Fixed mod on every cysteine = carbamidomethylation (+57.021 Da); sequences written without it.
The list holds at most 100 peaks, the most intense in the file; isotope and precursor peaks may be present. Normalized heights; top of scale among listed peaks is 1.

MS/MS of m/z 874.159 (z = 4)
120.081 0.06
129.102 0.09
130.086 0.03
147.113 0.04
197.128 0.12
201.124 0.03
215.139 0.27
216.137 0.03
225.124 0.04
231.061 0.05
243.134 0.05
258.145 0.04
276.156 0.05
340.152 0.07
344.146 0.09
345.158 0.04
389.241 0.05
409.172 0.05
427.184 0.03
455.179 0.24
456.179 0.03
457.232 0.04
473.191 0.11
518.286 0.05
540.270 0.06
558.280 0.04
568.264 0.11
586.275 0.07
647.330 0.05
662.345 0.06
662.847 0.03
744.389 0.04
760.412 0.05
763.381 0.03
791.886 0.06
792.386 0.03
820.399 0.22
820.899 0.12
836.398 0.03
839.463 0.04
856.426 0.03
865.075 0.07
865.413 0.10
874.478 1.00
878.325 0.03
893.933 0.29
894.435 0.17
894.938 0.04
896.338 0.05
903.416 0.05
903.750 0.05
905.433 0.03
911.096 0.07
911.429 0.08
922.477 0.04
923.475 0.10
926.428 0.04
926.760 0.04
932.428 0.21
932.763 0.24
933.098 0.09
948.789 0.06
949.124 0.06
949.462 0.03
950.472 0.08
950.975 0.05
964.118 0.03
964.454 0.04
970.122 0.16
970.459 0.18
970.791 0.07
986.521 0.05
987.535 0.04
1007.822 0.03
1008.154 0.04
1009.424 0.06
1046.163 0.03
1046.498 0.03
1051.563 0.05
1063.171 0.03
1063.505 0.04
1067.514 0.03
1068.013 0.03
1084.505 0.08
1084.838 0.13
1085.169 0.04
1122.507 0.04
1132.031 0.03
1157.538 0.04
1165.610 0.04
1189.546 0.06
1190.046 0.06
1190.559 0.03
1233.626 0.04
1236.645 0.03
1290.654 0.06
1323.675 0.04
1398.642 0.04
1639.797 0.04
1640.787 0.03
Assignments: 120.081 (Imm-F) | 129.102 (y1-H2O) | 130.086 (y1-NH3) | 147.113 (y1) | 201.124 (internal LS) | 215.139 (a2) | 216.137 (internal SK) | 225.124 (b2-H2O) | 231.061 (internal DD) | 243.134 (b2) | 258.145 (y2-H2O) | 276.156 (y2) | 340.152 (b3-H2O) | 344.146 (internal IDD) | 389.241 (y3) | 455.179 (b4-H2O) | 456.179 (b4-H2O iso1) | 457.232 (internal IDDL) | 473.191 (b4) | 518.286 (y4) | 558.280 (a5) | 568.264 (b5-H2O) | 586.275 (b5) | 647.330 (y5) | 662.345 (y11²⁺) | 662.847 (y11²⁺ iso1) | 760.412 (y6) | 763.381 (y13²⁺) | 791.886 (y14²⁺) | 792.386 (y14²⁺ iso1) | 820.399 (y15²⁺) | 820.899 (y15²⁺ iso1) | 865.075 (y23³⁺) | 865.413 (y23³⁺ iso1) | 893.933 (y16²⁺) | 894.435 (y16²⁺ iso1) | 894.938 (y16²⁺ iso2) | 903.416 (y24³⁺) | 903.750 (y24³⁺ iso1) | 923.475 (y7) | 932.428 (y25³⁺) | 932.763 (y25³⁺ iso1) | 933.098 (y25³⁺ iso2) | 950.472 (y17²⁺) | 950.975 (y17²⁺ iso1) | 970.122 (y26³⁺) | 970.459 (y26³⁺ iso1) | 970.791 (y26³⁺ iso2) | 1007.822 (y27³⁺) | 1008.154 (y27³⁺ iso1) | 1046.163 (y28³⁺) | 1046.498 (y28³⁺ iso1) | 1051.563 (y8) | 1067.514 (y19²⁺) | 1068.013 (y19²⁺ iso1) | 1084.505 (y29³⁺) | 1084.838 (y29³⁺ iso1) | 1085.169 (y29³⁺ iso2) | 1132.031 (y20²⁺) | 1157.538 (y21-CH4SO²⁺) | 1165.610 (y9) | 1189.546 (y21²⁺) | 1190.046 (y21²⁺ iso1) | 1236.645 (y10) | 1323.675 (y11) | 1639.797 (y15) | 1640.787 (y15 iso1)
What it could be:
1. EIDDLLSDSKDESM[Oxidation]IFGGSDSANKYLEELEK (99%)
Molecular formula: C148H233N35O60S
Calculated monoisotopic mass: 3492.5978 Da
Share of listed intensity explained: 68%
Cleavages seen: 26 of 30
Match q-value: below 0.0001

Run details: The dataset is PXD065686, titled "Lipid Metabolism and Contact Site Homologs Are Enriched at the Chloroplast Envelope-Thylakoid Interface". Sample source (organism): Lathyrus oleraceus. The study asks how lipids move from the chloroplast envelope to the thylakoid membrane, testing for direct membrane contacts. Pea chloroplast membranes were split into inner envelope and thylakoid fractions and then separated on continuous sucrose gradients. Serial gradient fractions were profiled by proteomics to find proteins enriched in an intermediate-density membrane population. The proteins were cleaved with trypsin. Spectra from Orbitrap Eclipse.